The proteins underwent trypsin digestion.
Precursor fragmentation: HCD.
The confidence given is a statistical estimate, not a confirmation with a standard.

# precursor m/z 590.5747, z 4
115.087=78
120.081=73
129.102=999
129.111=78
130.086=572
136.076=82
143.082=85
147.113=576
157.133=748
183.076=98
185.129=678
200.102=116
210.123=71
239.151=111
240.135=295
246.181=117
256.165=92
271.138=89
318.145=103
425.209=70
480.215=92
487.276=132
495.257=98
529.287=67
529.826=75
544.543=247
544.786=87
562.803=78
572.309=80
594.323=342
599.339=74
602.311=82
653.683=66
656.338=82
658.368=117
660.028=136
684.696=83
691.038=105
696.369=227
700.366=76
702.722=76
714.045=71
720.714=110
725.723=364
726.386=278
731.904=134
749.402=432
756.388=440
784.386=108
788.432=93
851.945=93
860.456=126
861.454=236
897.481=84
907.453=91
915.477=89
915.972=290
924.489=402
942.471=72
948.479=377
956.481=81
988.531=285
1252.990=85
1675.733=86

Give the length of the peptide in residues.
Number of residues: 21.

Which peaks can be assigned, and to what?
147.11 y1, 246.18 y2, 487.28 y9(2+), 544.79 y10(2+), 594.32 y11(2+), 658.37 y12(2+), 731.90 y13(2+), 860.46 y15(2+), 924.49 y16(2+), 988.53 y17(2+), 725.72 y19(3+), 544.54 y19(4+), 749.40 y20(3+), 185.13 b2, 256.17 b3, 897.48 b8, 129.10 y1-H2O, 130.09 y1-NH3, 851.95 y15-NH3(2+), 915.48 y16-H2O(2+), 915.97 y16-NH3(2+), 157.13 a2, 115.09 internal-AA-CO, 143.08 internal-AA, 200.10 internal-AQ, 271.14 internal-AAQ, 120.08 imm F

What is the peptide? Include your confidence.
IAAQKQEQFKVDREGGLNTVK (99%)